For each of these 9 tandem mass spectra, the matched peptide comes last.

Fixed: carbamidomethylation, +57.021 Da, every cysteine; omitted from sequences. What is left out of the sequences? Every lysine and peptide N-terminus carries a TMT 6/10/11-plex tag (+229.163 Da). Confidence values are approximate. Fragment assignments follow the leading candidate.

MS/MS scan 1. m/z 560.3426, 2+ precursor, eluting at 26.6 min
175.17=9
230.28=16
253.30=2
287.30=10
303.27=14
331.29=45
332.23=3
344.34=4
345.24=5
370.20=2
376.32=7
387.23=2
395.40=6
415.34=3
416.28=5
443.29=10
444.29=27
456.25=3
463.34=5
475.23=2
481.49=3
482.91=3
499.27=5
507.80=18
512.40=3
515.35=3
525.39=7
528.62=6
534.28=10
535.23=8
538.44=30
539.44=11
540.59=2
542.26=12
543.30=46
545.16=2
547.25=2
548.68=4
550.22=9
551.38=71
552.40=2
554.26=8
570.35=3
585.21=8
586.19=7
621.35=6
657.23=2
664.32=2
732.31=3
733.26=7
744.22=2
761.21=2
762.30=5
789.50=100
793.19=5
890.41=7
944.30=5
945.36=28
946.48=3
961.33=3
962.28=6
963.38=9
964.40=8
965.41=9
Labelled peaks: y1 +K = 376.32, y2 +S = 463.34, y3 +S = 550.22, y4 +A = 621.35, y6 +PA = 789.50, b1 +T = 331.29, b3 +PA = 499.27, b4 +A = 570.35, a1 = 303.27, p-H2O²⁺ = 551.38
First choice: TPAASSK, good, 90%
Modifications: only the fixed ones
Explained intensity: 39%
Bonds covered: 5 of 6
Protein: Lethal(2) giant larvae protein homolog 1 (Llgl1, Q80Y17)
Location: 677-683
Residues the ladder does not order: P2-A3

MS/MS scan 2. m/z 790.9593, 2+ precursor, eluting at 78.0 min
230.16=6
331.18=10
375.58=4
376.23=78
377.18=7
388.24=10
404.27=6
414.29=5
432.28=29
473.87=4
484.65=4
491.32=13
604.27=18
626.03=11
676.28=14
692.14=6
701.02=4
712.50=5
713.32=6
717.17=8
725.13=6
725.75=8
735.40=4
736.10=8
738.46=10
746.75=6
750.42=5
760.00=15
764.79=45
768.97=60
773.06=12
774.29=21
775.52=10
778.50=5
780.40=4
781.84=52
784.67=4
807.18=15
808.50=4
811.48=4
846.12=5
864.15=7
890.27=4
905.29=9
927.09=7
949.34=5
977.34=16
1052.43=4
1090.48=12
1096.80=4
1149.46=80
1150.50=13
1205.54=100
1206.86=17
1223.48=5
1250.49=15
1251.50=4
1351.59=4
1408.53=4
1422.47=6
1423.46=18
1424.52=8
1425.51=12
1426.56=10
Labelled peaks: y1 +K = 376.23, y2 +D = 491.32, y3 +I = 604.27, y4 +I = 717.17, y5 +G = 774.29, y6 +M = 905.29, y7 +F = 1052.43, y8 +P = 1149.46, y9 +T = 1250.49, y9²⁺ = 626.03, b1 +T = 331.18, b2 +T = 432.28, b4 +PF = 676.28, b5 +M = 807.18, b6 +G = 864.15, b7 +I = 977.34, b8 +I = 1090.48, b9 +D = 1205.54, b2-H2O = 414.29, a2 = 404.27, a7 = 949.34, p-H2O²⁺ = 781.84, y1 M+1 = 377.18, y8 M+1 = 1150.50, y9 M+1 = 1251.50
First choice: TTPFMGIIDK, firm, 99%
Modifications: only the fixed ones
Explained intensity: 60%
Bonds covered: 9 of 9
Protein: Protein TANC2 (Tanc2, A2A690)
Location: 1846-1855
Residues the ladder does not order: none

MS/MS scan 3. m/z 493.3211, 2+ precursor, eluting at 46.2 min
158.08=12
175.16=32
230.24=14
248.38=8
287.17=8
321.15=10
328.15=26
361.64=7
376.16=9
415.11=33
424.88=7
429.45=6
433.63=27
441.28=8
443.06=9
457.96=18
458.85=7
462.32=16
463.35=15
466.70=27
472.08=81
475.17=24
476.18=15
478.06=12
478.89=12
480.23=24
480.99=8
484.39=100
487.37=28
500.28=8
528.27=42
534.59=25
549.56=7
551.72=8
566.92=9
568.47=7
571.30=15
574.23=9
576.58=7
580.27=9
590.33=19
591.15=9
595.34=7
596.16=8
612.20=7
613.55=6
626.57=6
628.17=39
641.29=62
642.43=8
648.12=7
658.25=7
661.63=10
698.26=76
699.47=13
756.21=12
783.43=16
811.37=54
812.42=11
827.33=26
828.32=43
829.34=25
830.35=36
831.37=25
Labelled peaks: y1 +R = 175.16, y5 = 571.30, b1 +G = 287.17, b2 +Q = 415.11, b3 +L = 528.27, b4 +L = 641.29, b5 +G = 698.26, b6 +L = 811.37, y3-NH3 = 328.15, y4-NH3 = 441.28, a3 = 500.28, p-H2O²⁺ = 484.39, b4 M+1 = 642.43, b6 M+1 = 812.42
First choice: GQLLGLR, firm, 98%
Modifications: only the fixed ones
Explained intensity: 38%
Bonds covered: 6 of 6
Residues the ladder does not order: none

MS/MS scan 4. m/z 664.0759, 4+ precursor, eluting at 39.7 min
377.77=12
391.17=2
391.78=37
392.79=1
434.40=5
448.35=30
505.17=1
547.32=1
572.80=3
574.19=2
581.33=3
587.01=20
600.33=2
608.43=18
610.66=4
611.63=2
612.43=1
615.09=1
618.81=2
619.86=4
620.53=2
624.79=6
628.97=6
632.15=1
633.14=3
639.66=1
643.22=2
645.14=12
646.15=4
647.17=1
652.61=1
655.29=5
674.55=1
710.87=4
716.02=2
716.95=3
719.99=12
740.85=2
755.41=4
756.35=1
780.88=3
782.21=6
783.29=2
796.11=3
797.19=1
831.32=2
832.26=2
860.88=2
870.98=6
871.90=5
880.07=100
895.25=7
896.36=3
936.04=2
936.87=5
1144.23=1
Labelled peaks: y5 = 633.14, y6 +Y = 796.11, y10²⁺ = 608.43, y13²⁺ +ESE = 780.88, y15²⁺ +PT = 880.07, y15³⁺ = 587.01, b4 = 645.14, b5 +H = 782.21, b5²⁺ = 391.78, b6 +L = 895.25, b6²⁺ = 448.35, b10²⁺ = 655.29, b11²⁺ +E = 719.99, b12²⁺ +A = 755.41, b5 M+1 = 783.29, y6 M+1 = 797.19, b6 M+1 = 896.36
First choice: ICAAHLPTESEAPNHYQAVCR, firm, 99%
Modifications: only the fixed ones
Explained intensity: 71%
Bonds covered: 9 of 20
Protein: Protein spire homolog 1 (Spire1, Q52KF3)
Location: 44-64
Residues the ladder does not order: I1-A4, P7-T8, E9-S10, P13-H15, Q17-R21

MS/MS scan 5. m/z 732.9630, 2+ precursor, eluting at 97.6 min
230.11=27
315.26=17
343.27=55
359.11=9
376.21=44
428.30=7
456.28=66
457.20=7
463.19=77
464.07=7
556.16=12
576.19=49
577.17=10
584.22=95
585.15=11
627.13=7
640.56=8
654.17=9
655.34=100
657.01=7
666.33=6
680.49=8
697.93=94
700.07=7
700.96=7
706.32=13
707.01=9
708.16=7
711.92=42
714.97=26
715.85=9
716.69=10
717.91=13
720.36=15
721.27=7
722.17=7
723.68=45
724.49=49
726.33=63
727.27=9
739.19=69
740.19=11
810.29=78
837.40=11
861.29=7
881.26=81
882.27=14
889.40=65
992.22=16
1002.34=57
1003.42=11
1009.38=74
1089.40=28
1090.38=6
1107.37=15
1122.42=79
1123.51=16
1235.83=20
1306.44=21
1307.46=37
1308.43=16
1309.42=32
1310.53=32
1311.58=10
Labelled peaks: y1 +K = 376.21, y2 +S = 463.19, y3 +L = 576.19, y4 +Y = 739.19, y5 +A = 810.29, y6 +A = 881.26, y7 +Q = 1009.38, y8 +L = 1122.42, b1 +L = 343.27, b2 +L = 456.28, b3 +Q = 584.22, b4 +A = 655.34, b5 +A = 726.33, b6 +Y = 889.40, b7 +L = 1002.34, b8 +S = 1089.40, y1-NH3 = 359.11, y4-NH3 = 722.17, a1 = 315.26, a2 = 428.30, a3 = 556.16, a4 = 627.13, a6 = 861.29, p-H2O²⁺ = 723.68, b2 M+1 = 457.20, y2 M+1 = 464.07, y3 M+1 = 577.17, b3 M+1 = 585.15, b5 M+1 = 727.27, y4 M+1 = 740.19, y6 M+1 = 882.27, b7 M+1 = 1003.42, b8 M+1 = 1090.38, y8 M+1 = 1123.51
First choice: LLQAAYLSK, firm, 99%
Modifications: only the fixed ones
Explained intensity: 69%
Bonds covered: 8 of 8
Protein: Plexin-A4 (Plxna4, Q80UG2)
Location: 308-316
Residues the ladder does not order: none

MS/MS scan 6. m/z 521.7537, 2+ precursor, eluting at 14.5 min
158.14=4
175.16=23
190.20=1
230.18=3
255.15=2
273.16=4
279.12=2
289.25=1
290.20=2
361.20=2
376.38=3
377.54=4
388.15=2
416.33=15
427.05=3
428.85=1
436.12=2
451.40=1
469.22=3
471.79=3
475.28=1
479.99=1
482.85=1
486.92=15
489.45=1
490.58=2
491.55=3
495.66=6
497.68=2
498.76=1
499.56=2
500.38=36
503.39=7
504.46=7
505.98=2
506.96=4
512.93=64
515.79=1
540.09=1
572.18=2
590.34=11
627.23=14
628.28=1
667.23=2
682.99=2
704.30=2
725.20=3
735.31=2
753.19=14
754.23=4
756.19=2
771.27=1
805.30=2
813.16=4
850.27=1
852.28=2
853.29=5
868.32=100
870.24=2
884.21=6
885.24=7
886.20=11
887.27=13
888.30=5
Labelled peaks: y1 +R = 175.16, y5 = 627.23, b2 +GE = 416.33, b3 +S = 503.39, b4 +S = 590.34, b5 +Y = 753.19, b6 +D = 868.32, y1-NH3 = 158.14, y2-NH3 = 273.16, b4-H2O = 572.18, b5-H2O = 735.31, p-H2O²⁺ = 512.93, y5 M+1 = 628.28, b5 M+1 = 754.23
First choice: GESSYDR, firm, 99%
Modifications: only the fixed ones
Explained intensity: 58%
Bonds covered: 5 of 6
Protein: Melanoma inhibitory activity protein 2 (Mia2, Q91ZV0)
Location: 1170-1176
Residues the ladder does not order: G1-E2

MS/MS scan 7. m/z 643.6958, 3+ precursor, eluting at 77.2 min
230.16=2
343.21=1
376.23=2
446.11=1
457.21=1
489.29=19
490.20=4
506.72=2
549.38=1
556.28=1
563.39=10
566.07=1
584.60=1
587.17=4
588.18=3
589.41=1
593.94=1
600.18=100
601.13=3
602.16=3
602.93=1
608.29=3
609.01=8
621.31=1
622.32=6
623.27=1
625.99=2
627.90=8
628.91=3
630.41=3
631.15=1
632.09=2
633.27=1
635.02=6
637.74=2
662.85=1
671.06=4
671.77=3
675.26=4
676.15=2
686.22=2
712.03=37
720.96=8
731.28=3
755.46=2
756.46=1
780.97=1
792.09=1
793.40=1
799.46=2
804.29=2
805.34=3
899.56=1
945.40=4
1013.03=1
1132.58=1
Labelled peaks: y2 +KI = 489.29, b8²⁺ = 563.39, b9²⁺ +E = 627.90, b11²⁺ +SV = 720.96, b12³⁺ +K = 600.18, b11-H2O²⁺ = 712.03, p-H2O³⁺ = 637.74, y2 M+1 = 490.20
First choice: EGYNVYGIESVKI, good, 90%
Modifications: only the fixed ones
Explained intensity: 64%
Bonds covered: 4 of 12
Protein: Glutamate receptor 2 (Gria2, P23819)
Location: 871-883
Residues the ladder does not order: E1-I8, S10-V11

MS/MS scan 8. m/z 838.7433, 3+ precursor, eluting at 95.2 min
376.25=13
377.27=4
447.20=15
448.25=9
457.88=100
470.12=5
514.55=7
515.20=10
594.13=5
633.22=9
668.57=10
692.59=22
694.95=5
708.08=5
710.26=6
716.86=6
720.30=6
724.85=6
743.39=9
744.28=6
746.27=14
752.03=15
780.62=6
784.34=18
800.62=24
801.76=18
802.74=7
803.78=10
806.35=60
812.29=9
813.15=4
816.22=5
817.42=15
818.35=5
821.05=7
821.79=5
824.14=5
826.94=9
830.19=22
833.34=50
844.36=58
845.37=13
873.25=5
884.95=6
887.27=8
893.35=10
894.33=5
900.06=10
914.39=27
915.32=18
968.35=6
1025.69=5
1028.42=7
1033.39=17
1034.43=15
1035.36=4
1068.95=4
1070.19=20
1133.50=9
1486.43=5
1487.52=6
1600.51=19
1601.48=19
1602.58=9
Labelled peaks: y1 +K = 376.25, y2 +A = 447.20, y4 +SW = 720.30, y5 +P = 817.42, y6 +P = 914.39, y6²⁺ = 457.88, y7²⁺ +N = 515.20, y10²⁺ +PEE = 692.59, y13²⁺ +FGT[Phospho] = 884.95, b5 = 746.27, b6 +F = 893.35, b11 = 1486.43, b12 +N = 1600.51, b17²⁺ = 1070.19, b8-H3PO4 = 1033.39, b11-H3PO4²⁺ = 694.95, b12-H3PO4²⁺ = 752.03, b4 or y3 = 633.22, b12²⁺ or b13-H3PO4²⁺ = 800.62, p-H3PO4³⁺ = 806.35, y1 M+1 = 377.27, y5 M+1 = 818.35, b6 M+1 = 894.33, y6 M+1 = 915.32, b12 M+1 = 1601.48
First choice: MASNIFGT[Phospho]PEENPPSWAK, firm, 98%
Modifications: phosphorylation on T8
Explained intensity: 53%
Bonds covered: 9 of 17
Protein: Jupiter microtubule associated homolog 1 (Jpt1, P97825)
Location: 47-64
Residues the ladder does not order: M1-I5, G7-T8, P9-E11, S15-W16

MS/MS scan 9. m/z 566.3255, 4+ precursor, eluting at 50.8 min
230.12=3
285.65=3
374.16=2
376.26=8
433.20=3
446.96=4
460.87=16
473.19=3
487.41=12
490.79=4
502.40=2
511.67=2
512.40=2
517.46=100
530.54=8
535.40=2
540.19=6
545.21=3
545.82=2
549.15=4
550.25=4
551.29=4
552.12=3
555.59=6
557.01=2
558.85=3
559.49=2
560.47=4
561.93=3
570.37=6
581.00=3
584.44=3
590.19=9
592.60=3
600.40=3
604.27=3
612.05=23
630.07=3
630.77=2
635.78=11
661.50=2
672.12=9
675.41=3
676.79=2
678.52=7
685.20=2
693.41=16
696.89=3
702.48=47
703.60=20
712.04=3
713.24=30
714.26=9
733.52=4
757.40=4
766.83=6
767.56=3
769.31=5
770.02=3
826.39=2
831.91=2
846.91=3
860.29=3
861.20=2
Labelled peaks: y1 +K = 376.26, y2 +P = 473.19, y3 +P = 570.37, y6²⁺ +PPR = 460.87, y10³⁺ = 517.46, b3 +GSL = 487.41, b4 +P = 584.44, b5 +E = 713.24, b9²⁺ = 672.12, y7-NH3²⁺ = 530.54, b5 M+1 = 714.26
First choice: GSLPEFYYRPPRPPK, firm, 99%
Modifications: only the fixed ones
Explained intensity: 42%
Bonds covered: 7 of 14
Protein: Cyclin-dependent kinase inhibitor 1B (Cdkn1b, P46414)
Location: 82-96
Residues the ladder does not order: G1-L3, F6-R9, P10-R12

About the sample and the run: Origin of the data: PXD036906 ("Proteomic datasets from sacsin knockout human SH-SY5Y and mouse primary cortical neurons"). Derived from Mus musculus. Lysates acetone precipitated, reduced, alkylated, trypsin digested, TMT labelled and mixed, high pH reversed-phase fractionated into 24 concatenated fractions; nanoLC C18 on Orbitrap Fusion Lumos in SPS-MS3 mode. Proteins were subjected to digestion with trypsin. Peptide fragmentation: CID. Fragment masses are of low resolution, good to about 0.5 m/z.